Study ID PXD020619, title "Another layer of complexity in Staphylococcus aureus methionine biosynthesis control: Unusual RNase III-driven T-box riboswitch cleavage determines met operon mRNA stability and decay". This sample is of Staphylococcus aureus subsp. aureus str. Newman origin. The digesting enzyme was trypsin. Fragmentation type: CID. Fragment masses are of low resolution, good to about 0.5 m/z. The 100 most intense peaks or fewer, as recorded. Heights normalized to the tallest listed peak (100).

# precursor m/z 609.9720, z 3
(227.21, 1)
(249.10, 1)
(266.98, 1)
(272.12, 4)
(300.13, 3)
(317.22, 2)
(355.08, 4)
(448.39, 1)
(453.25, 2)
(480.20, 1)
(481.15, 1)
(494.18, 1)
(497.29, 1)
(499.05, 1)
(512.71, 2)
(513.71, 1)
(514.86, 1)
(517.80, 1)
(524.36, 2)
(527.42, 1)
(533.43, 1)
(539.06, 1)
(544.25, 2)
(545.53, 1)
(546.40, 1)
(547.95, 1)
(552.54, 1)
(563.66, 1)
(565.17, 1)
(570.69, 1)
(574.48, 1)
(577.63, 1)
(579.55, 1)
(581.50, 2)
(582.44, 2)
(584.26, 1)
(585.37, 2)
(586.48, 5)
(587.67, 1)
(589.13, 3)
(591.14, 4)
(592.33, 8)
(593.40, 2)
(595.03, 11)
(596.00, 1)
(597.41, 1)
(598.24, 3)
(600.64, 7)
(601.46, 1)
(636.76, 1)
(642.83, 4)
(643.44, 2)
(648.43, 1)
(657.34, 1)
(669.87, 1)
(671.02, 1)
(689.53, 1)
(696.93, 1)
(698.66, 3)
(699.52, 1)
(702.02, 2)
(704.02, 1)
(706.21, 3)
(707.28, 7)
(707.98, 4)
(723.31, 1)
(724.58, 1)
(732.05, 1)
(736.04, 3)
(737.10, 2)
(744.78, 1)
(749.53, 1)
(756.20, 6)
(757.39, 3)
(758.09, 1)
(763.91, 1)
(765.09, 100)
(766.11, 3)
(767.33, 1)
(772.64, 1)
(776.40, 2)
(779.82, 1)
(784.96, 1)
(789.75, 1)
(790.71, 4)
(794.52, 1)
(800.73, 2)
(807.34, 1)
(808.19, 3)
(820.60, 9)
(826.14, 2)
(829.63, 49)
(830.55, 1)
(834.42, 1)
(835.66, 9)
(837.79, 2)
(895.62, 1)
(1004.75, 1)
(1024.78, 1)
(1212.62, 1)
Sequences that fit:
  (+57.02)-IEDELFETAKYDGIK: 80%
Measured neutral mass: 1826.894 Da
Fragment annotation:
* 317.22 = y3
* 595.03 = y5
* 512.71 = y9 2+
* 586.48 = y10 2+
* 642.83 = y11 2+
* 707.28 = y12 2+
* 765.09 = y13 2+
* 829.63 = y14 2+
* 300.13 = b2
* 820.60 = y14-H2O 2+
* 272.12 = a2
* 596.00 = y5 isotope